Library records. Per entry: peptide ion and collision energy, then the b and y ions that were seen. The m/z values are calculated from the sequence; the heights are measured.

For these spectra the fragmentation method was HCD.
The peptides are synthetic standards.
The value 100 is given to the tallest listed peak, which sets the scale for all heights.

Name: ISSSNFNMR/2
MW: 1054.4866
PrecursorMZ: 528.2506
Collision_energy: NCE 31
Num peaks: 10
175.119 12 y1
201.123 23 b2
306.159 3 y2
384.677 1 y6++
420.202 11 y3
567.271 18 y4
681.314 19 y5
768.346 24 y6
855.378 95 y7
942.410 100 y8

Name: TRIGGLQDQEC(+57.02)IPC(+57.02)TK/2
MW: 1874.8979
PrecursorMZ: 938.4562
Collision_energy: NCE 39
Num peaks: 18
147.113 18 y1
248.160 38 y2
258.156 12 b2
371.240 5 b3
408.191 51 y3
421.230 6 b8++
428.262 6 b4
485.283 9 b5
505.244 97 y4
549.781 7 b10++
598.367 19 b6
618.328 3 y5
726.426 28 b7
841.453 100 b8
969.511 16 b9
1098.554 49 b10
1258.584 37 b11
1371.669 8 b12

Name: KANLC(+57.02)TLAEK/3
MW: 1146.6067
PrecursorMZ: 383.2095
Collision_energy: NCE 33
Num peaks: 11
147.113 95 y1
200.139 24 b2
276.155 36 y2
314.182 56 b3
347.193 100 y3
427.266 36 b4
460.277 91 y4
561.324 42 y5
587.297 13 b5
688.345 6 b6
721.355 5 y6

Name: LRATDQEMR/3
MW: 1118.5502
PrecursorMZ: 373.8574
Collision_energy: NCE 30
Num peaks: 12
175.119 72 y1
270.192 25 b2
279.156 6 b5++
306.159 100 y2
341.230 13 b3
435.202 52 y3
442.277 31 b4
503.740 3 y8++
557.304 64 b5
563.261 17 y4
678.288 3 y5
685.363 10 b6

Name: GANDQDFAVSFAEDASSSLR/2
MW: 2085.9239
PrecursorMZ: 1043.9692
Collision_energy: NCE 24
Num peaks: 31
129.066 1 b2
175.119 8 y1
243.109 3 b3
288.203 3 y2
358.136 14 b4
375.235 6 y3
462.267 9 y4
486.194 7 b5
549.299 13 y5
601.221 13 b6
620.336 12 y6
735.363 14 y7
748.290 13 b7
819.327 18 b8
864.406 19 y8
865.405 11 y16++
918.395 27 b9
935.443 31 y9
979.940 1 y18++
1005.427 6 b10
1082.511 26 y10
1152.496 4 b11
1169.543 100 y11
1223.533 3 b12
1268.612 38 y12
1339.649 30 y13
1352.575 1 b13
1467.602 1 b14
1486.717 12 y14
1601.744 9 y15
1729.803 2 y16

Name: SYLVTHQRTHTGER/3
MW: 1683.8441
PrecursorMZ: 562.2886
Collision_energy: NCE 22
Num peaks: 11
251.103 28 b2
364.187 18 b3
463.255 5 b4
492.752 19 y8++
493.264 3 b8++
561.282 30 y9++
611.805 75 y10++
612.318 28 b10++
661.340 82 y11++
717.882 100 y12++
755.873 15 b13++